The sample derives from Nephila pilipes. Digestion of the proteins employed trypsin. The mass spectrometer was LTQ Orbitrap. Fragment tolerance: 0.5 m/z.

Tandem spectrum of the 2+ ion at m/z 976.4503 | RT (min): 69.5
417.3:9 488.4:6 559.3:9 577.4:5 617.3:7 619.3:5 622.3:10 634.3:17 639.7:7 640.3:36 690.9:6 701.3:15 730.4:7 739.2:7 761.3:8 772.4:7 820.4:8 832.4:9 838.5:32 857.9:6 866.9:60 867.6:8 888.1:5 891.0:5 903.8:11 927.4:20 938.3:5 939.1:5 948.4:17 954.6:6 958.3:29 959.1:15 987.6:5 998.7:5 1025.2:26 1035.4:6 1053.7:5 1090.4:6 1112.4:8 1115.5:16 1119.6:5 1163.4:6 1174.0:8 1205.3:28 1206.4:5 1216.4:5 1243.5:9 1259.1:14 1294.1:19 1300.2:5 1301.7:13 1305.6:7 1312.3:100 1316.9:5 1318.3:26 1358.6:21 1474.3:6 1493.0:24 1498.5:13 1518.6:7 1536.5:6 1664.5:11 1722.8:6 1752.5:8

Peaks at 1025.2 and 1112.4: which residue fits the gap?
The gap is 87.2, which matches serine (S), residue mass 87.0.

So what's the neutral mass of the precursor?
A neutral mass of 1950.886 Da follows from (m/z − 1.00728) × 2.

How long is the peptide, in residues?
18 residues.

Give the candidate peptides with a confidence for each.
- YSNIGVIDYSTVGETNGY (99%)

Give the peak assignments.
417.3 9 unknown
488.4 6 unknown
559.3 9 unknown
577.4 5 unknown
617.3 7 b6-NH3
619.3 5 unknown
622.3 10 unknown
634.3 17 b6
639.7 7 unknown
640.3 36 y6
690.9 6 unknown
701.3 15 unknown
730.4 7 b7-NH3
739.2 7 y7
761.3 8 unknown
772.4 7 unknown
820.4 8 unknown
832.4 9 unknown
838.5 32 unknown
857.9 6 unknown
866.9 60 unknown
867.6 8 unknown
888.1 5 unknown
891.0 5 unknown
903.8 11 unknown
927.4 20 y9
938.3 5 unknown
939.1 5 unknown
948.4 17 unknown
954.6 6 unknown
958.3 29 unknown
959.1 15 unknown
987.6 5 unknown
998.7 5 unknown
1025.2 26 b9
1035.4 6 unknown
1053.7 5 unknown
1090.4 6 y10
1112.4 8 b10
1115.5 16 unknown
1119.6 5 unknown
1163.4 6 unknown
1174.0 8 unknown
1205.3 28 y11
1206.4 5 y11 M+1
1216.4 5 unknown
1243.5 9 unknown
1259.1 14 unknown
1294.1 19 unknown
1300.2 5 unknown
1301.7 13 unknown
1305.6 7 unknown
1312.3 100 b12
1316.9 5 unknown
1318.3 26 y12
1358.6 21 unknown
1474.3 6 y14
1493.0 24 unknown
1498.5 13 b14
1518.6 7 unknown
1536.5 6 unknown
1664.5 11 unknown
1722.8 6 unknown
1752.5 8 b17-H2O

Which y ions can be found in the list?
y6, y7, y9, y10, y11, y12 and y14.

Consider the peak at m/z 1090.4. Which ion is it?
What appears at m/z 1090.4 is y10, namely the last 10 residues (YSTVGETNGY), charge 1+.